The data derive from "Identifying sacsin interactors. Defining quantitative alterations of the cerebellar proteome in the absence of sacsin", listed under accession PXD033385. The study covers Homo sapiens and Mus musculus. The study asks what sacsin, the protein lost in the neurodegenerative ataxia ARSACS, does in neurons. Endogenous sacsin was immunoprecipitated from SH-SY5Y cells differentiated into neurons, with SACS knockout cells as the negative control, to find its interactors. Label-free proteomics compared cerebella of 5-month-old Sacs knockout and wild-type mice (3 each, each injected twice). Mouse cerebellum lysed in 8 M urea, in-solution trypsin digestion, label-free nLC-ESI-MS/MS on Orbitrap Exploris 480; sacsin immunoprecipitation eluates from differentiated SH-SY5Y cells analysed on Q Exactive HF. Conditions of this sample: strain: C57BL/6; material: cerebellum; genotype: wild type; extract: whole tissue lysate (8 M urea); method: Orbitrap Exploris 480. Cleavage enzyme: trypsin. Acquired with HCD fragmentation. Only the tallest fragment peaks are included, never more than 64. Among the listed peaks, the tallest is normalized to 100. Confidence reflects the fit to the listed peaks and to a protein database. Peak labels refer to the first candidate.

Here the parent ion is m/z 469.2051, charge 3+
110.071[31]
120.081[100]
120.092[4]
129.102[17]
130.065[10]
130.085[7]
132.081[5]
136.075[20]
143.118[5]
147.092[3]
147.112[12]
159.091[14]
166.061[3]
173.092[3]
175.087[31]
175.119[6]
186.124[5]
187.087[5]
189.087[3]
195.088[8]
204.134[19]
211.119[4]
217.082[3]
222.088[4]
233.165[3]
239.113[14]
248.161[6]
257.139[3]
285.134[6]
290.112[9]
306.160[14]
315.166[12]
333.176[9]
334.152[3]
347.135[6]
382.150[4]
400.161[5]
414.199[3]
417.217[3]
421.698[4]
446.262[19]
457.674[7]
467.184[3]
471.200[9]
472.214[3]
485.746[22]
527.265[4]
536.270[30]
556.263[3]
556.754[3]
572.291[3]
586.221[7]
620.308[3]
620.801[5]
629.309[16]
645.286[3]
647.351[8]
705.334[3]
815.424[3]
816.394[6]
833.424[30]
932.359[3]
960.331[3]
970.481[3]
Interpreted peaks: y1 147.112; y2 204.134; y3 333.176; y4 446.262; b2 285.134; b3 400.161; b4 471.200; b5 586.221; y1-H2O 129.102; y1-NH3 130.085; y2-H2O 186.124; y3-H2O 315.166; b3-H2O 382.150; a2 257.139; imm(H) 110.071; imm(F) 120.081; imm(Y) 136.075
Potential peptides:
#1 HFDADGN[Ammonia-loss]GYIEGK | fair
Precursor neutral mass: 1404.593 Da